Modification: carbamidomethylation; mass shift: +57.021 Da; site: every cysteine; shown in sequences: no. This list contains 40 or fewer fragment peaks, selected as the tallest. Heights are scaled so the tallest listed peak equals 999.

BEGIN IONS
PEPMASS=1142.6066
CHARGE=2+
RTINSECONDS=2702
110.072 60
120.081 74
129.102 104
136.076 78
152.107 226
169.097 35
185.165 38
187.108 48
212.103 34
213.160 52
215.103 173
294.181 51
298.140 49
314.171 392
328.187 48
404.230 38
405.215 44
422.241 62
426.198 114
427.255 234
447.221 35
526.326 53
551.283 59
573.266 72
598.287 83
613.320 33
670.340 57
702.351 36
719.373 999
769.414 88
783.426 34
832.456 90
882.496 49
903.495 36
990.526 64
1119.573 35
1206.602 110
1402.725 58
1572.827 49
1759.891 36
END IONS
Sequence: DVVLVDAGLK(+68.03)SESAIPAEQFK [confident, 99%]
Modifications: crotonylation on K10 | Elemental formula: C103H166N24O34 | Calculated mass: 2283.1998 Da | Precursor mass error: -0.5 ppm | Explained intensity: 84% | Protein match: Small ribosomal subunit protein bS1 (rpsA, P0AG69) | Neutral mass: 2283.199 Da
Peak annotations:
- imm(F), 120.081
- y1-H2O, 129.102
- internal PA, 169.097
- internal VL-CO, 185.165
- a2, 187.108
- internal VL, 213.160
- b2, 215.103
- y2, 294.181
- internal PAE, 298.140
- b3, 314.171
- internal LVD, 328.187
- y3-H2O, 404.230
- y3-NH3, 405.215
- y3, 422.241
- internal PAEQ, 426.198
- b4, 427.255
- b5, 526.326
- y4, 551.283
- internal PAEQF, 573.266
- y6-NH3, 702.351
- y6, 719.373
- b8, 769.414
- b15^2, 783.426
- y7, 832.456
- b9, 882.496
- y8, 903.495
- y9, 990.526
- y10, 1119.573
- y11, 1206.602
- y12, 1402.725
- y14, 1572.827

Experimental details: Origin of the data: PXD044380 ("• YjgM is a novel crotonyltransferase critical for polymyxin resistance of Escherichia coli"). The biological source of the sample is Escherichia coli. The sample: material: whole-cell protein; genotype: wild type; extract: crotonyl-lysine peptide enrichment. The digestion used trypsin. MS2 spectra: HCD, acquired on Q Exactive.